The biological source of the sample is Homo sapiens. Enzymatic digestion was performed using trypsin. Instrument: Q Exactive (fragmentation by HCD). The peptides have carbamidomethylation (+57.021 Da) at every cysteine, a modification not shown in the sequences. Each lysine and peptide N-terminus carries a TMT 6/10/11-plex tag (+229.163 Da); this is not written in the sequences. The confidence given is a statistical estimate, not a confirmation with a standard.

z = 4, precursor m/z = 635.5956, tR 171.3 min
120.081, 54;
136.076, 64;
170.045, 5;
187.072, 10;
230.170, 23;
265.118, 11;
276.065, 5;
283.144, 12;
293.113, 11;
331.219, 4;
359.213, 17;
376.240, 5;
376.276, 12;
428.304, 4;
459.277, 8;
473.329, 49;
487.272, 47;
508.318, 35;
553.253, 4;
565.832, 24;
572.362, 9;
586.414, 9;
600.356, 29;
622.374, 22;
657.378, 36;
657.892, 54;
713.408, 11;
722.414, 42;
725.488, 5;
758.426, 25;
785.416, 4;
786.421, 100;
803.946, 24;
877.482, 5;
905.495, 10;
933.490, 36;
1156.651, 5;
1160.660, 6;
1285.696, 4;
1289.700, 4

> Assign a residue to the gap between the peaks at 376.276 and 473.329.
They sit 97.053 apart, and that matches proline (P) (residue mass 97.053).

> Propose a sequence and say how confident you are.
- EQLGEFYEALDCLRIPK: 99%

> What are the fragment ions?
376.276 = y1, 473.329 = y2, 586.414 = y3, 428.304 = y5²⁺, 508.318 = y6²⁺, 565.832 = y7²⁺, 622.374 = y8²⁺, 657.892 = y9²⁺, 722.414 = y10²⁺, 803.946 = y11²⁺, 877.482 = y12²⁺, 359.213 = b1, 487.272 = b2, 600.356 = b3, 657.378 = b4, 786.421 = b5, 933.490 = b6, 725.488 = y4-NH3, 713.408 = y10-H2O²⁺, 331.219 = a1, 459.277 = a2, 572.362 = a3, 758.426 = a5, 905.495 = a6, 187.072 = internal GE, 265.118 = internal YE-CO, 276.065 = internal DC, 293.113 = internal YE, 120.081 = F immonium, 136.076 = Y immonium, 230.170 = intact tag

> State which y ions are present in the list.
y1, y2, y3, y5, y6, y7, y8, y9, y10, y11 and y12.

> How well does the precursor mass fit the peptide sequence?
The m/z should be 635.5962 in theory, so the error is -1.0 ppm.

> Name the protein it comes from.
Alpha-1-acid glycoprotein 1 (ORM1, P02763), residues 154 to 170.